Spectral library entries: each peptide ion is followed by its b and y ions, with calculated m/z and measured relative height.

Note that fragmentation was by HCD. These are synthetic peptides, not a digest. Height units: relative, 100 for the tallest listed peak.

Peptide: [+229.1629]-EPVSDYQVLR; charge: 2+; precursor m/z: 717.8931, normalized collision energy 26
m/z: 175.119; Int: 23 y1
m/z: 288.203; Int: 2 y2
m/z: 359.213; Int: 87 b1
m/z: 456.266; Int: 2 b2
m/z: 515.330; Int: 1 y4
m/z: 538.790; Int: 5 y9^2
m/z: 555.334; Int: 6 b3
m/z: 642.366; Int: 4 b4
m/z: 678.393; Int: 75 y5
m/z: 757.393; Int: 74 b5
m/z: 793.420; Int: 2 y6
m/z: 880.452; Int: 7 y7
m/z: 920.456; Int: 6 b6
m/z: 979.521; Int: 2 y8
m/z: 1048.515; Int: 12 b7
m/z: 1076.573; Int: 100 y9
m/z: 1147.583; Int: 13 b8
m/z: 1260.667; Int: 16 b9

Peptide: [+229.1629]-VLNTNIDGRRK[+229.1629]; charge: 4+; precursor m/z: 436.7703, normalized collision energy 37
m/z: 249.171; Int: 58 y4^3
m/z: 266.692; Int: 6 y2^2
m/z: 325.208; Int: 5 y6^3
m/z: 329.239; Int: 100 b1
m/z: 363.223; Int: 4 y7^3
m/z: 373.253; Int: 32 y4^2
m/z: 376.276; Int: 43 y1
m/z: 396.905; Int: 3 y8^3
m/z: 430.767; Int: 15 y5^2
m/z: 442.323; Int: 86 b2
m/z: 456.935; Int: 3 b10^3
m/z: 487.309; Int: 5 y6^2
m/z: 544.330; Int: 13 y7^2
m/z: 556.366; Int: 64 b3
m/z: 594.854; Int: 4 y8^2
m/z: 657.413; Int: 16 b4
m/z: 771.456; Int: 11 b5
m/z: 999.567; Int: 7 b7

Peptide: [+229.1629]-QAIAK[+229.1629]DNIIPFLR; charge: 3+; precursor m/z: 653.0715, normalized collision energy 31
m/z: 175.119; Int: 53 y1
m/z: 288.203; Int: 4 y2
m/z: 358.229; Int: 23 b1
m/z: 429.266; Int: 14 b2
m/z: 485.826; Int: 9 b5^2
m/z: 532.324; Int: 29 y4
m/z: 542.350; Int: 12 b3
m/z: 543.340; Int: 97 b6^2
m/z: 600.361; Int: 28 b7^2
m/z: 613.387; Int: 3 b4
m/z: 645.408; Int: 10 y5
m/z: 656.903; Int: 59 b8^2
m/z: 672.914; Int: 5 y9^2
m/z: 708.432; Int: 16 y10^2
m/z: 713.445; Int: 100 b9^2
m/z: 758.492; Int: 4 y6
m/z: 761.971; Int: 4 b10^2
m/z: 764.974; Int: 9 y11^2
m/z: 800.493; Int: 33 y12^2
m/z: 835.506; Int: 16 b11^2
m/z: 872.535; Int: 27 y7
m/z: 892.048; Int: 12 b12^2
m/z: 987.562; Int: 4 y8

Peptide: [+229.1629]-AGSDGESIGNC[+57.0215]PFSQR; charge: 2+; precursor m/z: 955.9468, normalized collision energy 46
m/z: 175.119; Int: 88 y1
m/z: 301.207; Int: 59 b1
m/z: 303.178; Int: 17 y2
m/z: 358.229; Int: 33 b2
m/z: 390.210; Int: 16 y3
m/z: 445.261; Int: 19 b3
m/z: 560.288; Int: 100 b4
m/z: 617.309; Int: 53 b5
m/z: 634.331; Int: 33 y5
m/z: 746.352; Int: 67 b6
m/z: 777.336; Int: 5 y14^2
m/z: 794.361; Int: 9 y6
m/z: 833.384; Int: 59 b7
m/z: 946.468; Int: 11 b8
m/z: 965.426; Int: 8 y8
m/z: 1003.489; Int: 15 b9
m/z: 1117.532; Int: 12 b10
m/z: 1165.542; Int: 10 y10
m/z: 1351.606; Int: 14 y12

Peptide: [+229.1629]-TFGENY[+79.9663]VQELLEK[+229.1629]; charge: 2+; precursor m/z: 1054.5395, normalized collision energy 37
m/z: 331.218; Int: 65 b1
m/z: 376.276; Int: 100 y1
m/z: 478.286; Int: 38 b2
m/z: 505.318; Int: 64 y2
m/z: 535.308; Int: 23 b3
m/z: 618.402; Int: 51 y3
m/z: 664.350; Int: 34 b4
m/z: 731.486; Int: 39 y4
m/z: 778.393; Int: 33 b5
m/z: 860.529; Int: 23 y5
m/z: 988.588; Int: 28 y6
m/z: 1021.423; Int: 29 b6
m/z: 1087.656; Int: 15 y7
m/z: 1120.491; Int: 24 b7
m/z: 1248.550; Int: 13 b8
m/z: 1330.686; Int: 4 y8
m/z: 1377.593; Int: 18 b9
m/z: 1444.729; Int: 5 y9
m/z: 1490.677; Int: 14 b10
m/z: 1603.761; Int: 6 b11
m/z: 1630.793; Int: 5 y11
m/z: 1732.803; Int: 5 b12
m/z: 1777.861; Int: 3 y12

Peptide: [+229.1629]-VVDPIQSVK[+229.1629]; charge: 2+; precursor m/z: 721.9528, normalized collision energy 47
m/z: 329.239; Int: 100 b1
m/z: 376.276; Int: 50 y1
m/z: 428.307; Int: 29 b2
m/z: 475.344; Int: 16 y2
m/z: 543.334; Int: 94 b3
m/z: 562.376; Int: 22 y3
m/z: 640.387; Int: 8 b4
m/z: 690.435; Int: 12 y4
m/z: 753.471; Int: 6 b5
m/z: 803.519; Int: 3 y5
m/z: 881.529; Int: 3 b6
m/z: 900.572; Int: 13 y6
m/z: 968.561; Int: 1 b7
m/z: 1015.599; Int: 1 y7

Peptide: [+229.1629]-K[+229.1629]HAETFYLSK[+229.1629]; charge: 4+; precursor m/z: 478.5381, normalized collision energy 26
m/z: 232.158; Int: 5 y2^2
m/z: 288.700; Int: 3 y3^2
m/z: 308.860; Int: 1 b4^3
m/z: 342.543; Int: 5 b5^3
m/z: 370.231; Int: 1 y4^2
m/z: 376.276; Int: 16 y1
m/z: 391.566; Int: 5 b6^3
m/z: 398.266; Int: 1 b3^2
m/z: 445.920; Int: 2 b7^3
m/z: 462.787; Int: 6 b4^2
m/z: 463.308; Int: 77 y2
m/z: 512.626; Int: 2 b9^3
m/z: 513.311; Int: 27 b5^2
m/z: 576.392; Int: 25 y3
m/z: 586.845; Int: 100 b6^2
m/z: 668.377; Int: 91 b7^2
m/z: 724.919; Int: 8 b8^2
m/z: 739.455; Int: 5 y4

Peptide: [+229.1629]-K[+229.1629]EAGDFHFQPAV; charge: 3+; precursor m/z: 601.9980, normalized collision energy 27
m/z: 189.123; Int: 8 y2
m/z: 286.176; Int: 100 y3
m/z: 358.739; Int: 3 b2^2
m/z: 414.235; Int: 4 y4
m/z: 480.282; Int: 25 b5^2
m/z: 553.816; Int: 15 b6^2
m/z: 622.345; Int: 57 b7^2
m/z: 695.880; Int: 35 b8^2
m/z: 759.909; Int: 82 b9^2
m/z: 959.556; Int: 3 b5
m/z: 1106.625; Int: 1 b6

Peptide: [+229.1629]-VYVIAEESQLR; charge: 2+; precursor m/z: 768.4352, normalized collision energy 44
m/z: 175.119; Int: 76 y1
m/z: 288.203; Int: 13 y2
m/z: 329.239; Int: 100 b1
m/z: 416.262; Int: 7 y3
m/z: 492.302; Int: 80 b2
m/z: 503.294; Int: 35 y4
m/z: 591.370; Int: 68 b3
m/z: 632.336; Int: 20 y5
m/z: 704.454; Int: 34 b4
m/z: 761.379; Int: 4 y6
m/z: 775.492; Int: 21 b5
m/z: 832.416; Int: 11 y7
m/z: 904.534; Int: 11 b6
m/z: 945.500; Int: 10 y8
m/z: 1033.577; Int: 4 b7
m/z: 1044.568; Int: 7 y9
m/z: 1207.632; Int: 10 y10

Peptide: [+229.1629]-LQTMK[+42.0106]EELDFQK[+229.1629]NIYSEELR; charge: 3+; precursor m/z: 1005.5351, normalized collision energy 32
m/z: 175.119; Int: 29 y1
m/z: 288.203; Int: 57 y2
m/z: 343.254; Int: 35 b1
m/z: 417.246; Int: 13 y3
m/z: 437.257; Int: 3 b5^2
m/z: 471.313; Int: 22 b2
m/z: 501.778; Int: 4 b6^2
m/z: 546.288; Int: 3 y4
m/z: 566.299; Int: 4 b7^2
m/z: 572.361; Int: 10 b3
m/z: 633.320; Int: 10 y5
m/z: 690.888; Int: 8 y9^2
m/z: 703.401; Int: 14 b4
m/z: 754.917; Int: 7 y10^2
m/z: 796.384; Int: 12 y6
m/z: 828.451; Int: 100 y11^2
m/z: 873.507; Int: 14 b5
m/z: 885.965; Int: 8 y12^2
m/z: 909.468; Int: 7 y7
m/z: 942.507; Int: 14 y13^2
m/z: 996.547; Int: 18 b12^2
m/z: 1002.549; Int: 14 b6
m/z: 1023.511; Int: 9 y8
m/z: 1053.569; Int: 12 b13^2
m/z: 1071.549; Int: 5 y15^2
m/z: 1110.111; Int: 10 b14^2
m/z: 1131.592; Int: 12 b7
m/z: 1156.602; Int: 6 y16^2
m/z: 1191.643; Int: 4 b15^2
m/z: 1244.676; Int: 4 b8
m/z: 1272.646; Int: 9 y18^2
m/z: 1299.680; Int: 6 b17^2
m/z: 1336.676; Int: 7 y19^2
m/z: 1359.703; Int: 24 b9
m/z: 1364.201; Int: 22 b18^2
m/z: 1380.768; Int: 4 y9
m/z: 1420.743; Int: 9 b19^2

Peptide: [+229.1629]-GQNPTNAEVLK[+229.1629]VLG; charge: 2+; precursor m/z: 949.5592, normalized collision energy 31
m/z: 287.192; Int: 4 b1
m/z: 415.250; Int: 15 b2
m/z: 529.293; Int: 44 b3
m/z: 645.450; Int: 13 y4
m/z: 727.394; Int: 5 b5
m/z: 758.534; Int: 11 y5
m/z: 805.967; Int: 93 b11^2
m/z: 806.467; Int: 45 y13^2
m/z: 855.501; Int: 100 b12^2
m/z: 857.602; Int: 10 y6
m/z: 912.043; Int: 88 b13^2
m/z: 986.645; Int: 8 y7
m/z: 1041.516; Int: 10 b8
m/z: 1057.682; Int: 6 y8
m/z: 1140.585; Int: 8 b9
m/z: 1253.669; Int: 9 b10
m/z: 1369.825; Int: 22 y11
m/z: 1483.868; Int: 5 y12